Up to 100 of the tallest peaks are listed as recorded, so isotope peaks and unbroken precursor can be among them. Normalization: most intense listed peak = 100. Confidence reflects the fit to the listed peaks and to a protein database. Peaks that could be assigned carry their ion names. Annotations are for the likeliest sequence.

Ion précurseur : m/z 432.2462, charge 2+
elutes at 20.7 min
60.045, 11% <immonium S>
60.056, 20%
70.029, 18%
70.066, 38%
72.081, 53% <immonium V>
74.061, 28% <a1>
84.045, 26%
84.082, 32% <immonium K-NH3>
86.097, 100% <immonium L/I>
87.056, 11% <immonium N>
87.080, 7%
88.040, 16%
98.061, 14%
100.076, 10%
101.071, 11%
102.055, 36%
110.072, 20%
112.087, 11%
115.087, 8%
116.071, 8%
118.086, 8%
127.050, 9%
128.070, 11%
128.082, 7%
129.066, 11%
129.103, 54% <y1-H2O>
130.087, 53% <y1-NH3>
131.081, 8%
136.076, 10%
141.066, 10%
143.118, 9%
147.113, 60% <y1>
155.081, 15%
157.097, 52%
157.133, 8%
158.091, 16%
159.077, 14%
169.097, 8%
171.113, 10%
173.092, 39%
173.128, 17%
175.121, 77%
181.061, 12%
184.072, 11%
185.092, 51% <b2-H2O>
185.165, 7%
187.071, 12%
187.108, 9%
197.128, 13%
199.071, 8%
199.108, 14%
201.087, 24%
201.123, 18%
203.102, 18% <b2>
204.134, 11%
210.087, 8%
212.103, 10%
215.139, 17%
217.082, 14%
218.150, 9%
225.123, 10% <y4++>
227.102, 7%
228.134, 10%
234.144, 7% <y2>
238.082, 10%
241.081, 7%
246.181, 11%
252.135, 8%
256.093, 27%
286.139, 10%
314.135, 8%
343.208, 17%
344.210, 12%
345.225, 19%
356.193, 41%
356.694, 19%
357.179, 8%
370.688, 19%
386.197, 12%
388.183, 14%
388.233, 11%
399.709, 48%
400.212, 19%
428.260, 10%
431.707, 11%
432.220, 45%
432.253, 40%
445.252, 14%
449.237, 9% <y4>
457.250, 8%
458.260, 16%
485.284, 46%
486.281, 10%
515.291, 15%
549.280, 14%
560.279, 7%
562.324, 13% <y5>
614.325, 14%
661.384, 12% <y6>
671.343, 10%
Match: TTVINTSK 99%
Theoretical neutral mass: 862.4760 Da | Mass error: +2.1 ppm | Intensity explained: 28% | Bonds covered: 5 of 7 | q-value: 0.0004 | Residues the ladder does not order: N5-T6

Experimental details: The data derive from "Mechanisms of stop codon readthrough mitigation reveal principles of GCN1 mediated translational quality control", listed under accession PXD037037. Organisms in this study: Caenorhabditis elegans and Homo sapiens. Proteolysis was carried out with trypsin. Instrument: Q Exactive HF, HCD.